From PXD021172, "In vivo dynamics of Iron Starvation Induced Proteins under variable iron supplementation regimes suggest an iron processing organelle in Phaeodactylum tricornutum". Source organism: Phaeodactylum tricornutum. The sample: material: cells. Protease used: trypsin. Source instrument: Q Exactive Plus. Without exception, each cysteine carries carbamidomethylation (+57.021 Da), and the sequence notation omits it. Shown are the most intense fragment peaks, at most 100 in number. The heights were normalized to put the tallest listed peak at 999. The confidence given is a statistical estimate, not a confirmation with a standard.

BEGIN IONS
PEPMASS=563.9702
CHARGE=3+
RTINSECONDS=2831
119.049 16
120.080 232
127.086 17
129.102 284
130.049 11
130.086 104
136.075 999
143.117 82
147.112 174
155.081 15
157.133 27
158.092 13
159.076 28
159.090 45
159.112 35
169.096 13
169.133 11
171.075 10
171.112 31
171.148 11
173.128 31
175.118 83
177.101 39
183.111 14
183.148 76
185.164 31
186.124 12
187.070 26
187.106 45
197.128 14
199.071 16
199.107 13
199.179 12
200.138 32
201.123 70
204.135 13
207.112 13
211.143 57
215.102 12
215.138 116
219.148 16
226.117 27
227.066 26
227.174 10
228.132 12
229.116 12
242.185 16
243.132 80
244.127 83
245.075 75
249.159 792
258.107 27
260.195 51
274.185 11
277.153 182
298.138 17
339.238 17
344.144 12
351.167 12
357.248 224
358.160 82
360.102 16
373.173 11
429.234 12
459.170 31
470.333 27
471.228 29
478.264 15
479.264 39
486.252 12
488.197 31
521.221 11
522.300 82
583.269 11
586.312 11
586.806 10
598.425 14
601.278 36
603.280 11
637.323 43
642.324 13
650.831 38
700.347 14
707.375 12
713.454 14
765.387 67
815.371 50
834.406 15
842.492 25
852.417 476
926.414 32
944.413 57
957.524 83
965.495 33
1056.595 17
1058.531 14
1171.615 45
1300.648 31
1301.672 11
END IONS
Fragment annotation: 129.10 -> y_1-H2O; 130.09 -> y_1-NH3; 136.08 -> immonium Y; 147.11 -> y_1; 183.15 -> IP-CO internal; 187.11 -> DV-CO internal; 211.14 -> IP internal; 215.10 -> DV internal; 215.14 -> IE-CO internal; 227.07 -> ED-H2O internal; 242.19 -> y_2-H2O; 243.13 -> IE internal; 244.13 -> DK internal; 245.08 -> ED internal; 249.16 -> a_2; 260.20 -> y_2; 277.15 -> b_2; 339.24 -> y_3-H2O; 344.14 -> EDV internal; 357.25 -> y_3; 358.16 -> IED internal; 360.10 -> DED internal; 373.17 -> EDK internal; 459.17 -> EDVD internal; 470.33 -> y_4; 479.26 -> y_8++; 486.25 -> EDKI internal; 488.20 -> DEDK internal; 521.22 -> YIED internal; 586.31 -> y_10++; 598.43 -> y_5; 642.32 -> y_11-NH3++; 650.83 -> y_11++; 707.38 -> y_12++; 713.45 -> y_6; 842.49 -> y_7; 957.52 -> y_8; 1056.60 -> y_9; 1171.62 -> y_10; 1300.65 -> y_11
Top hit: IYIEDVDEDKIPIK [high]
Modifications: none
Chemical formula: C77H124N16O26
Precursor error: +0.9 ppm
Bonds covered: 12 of 13
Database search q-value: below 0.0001
Organism: Phaeodactylum tricornutum
Measured neutral mass: 1688.889 Da
Residues the ladder does not order: I1-Y2
Apparently also in the isolation window: YISGADFLSR/2 at m/z 564.79, with 175.12 -> y_1; 522.30 -> y_4; 637.32 -> y_5; 765.39 -> y_7; 852.42 -> y_8; 965.50 -> y_9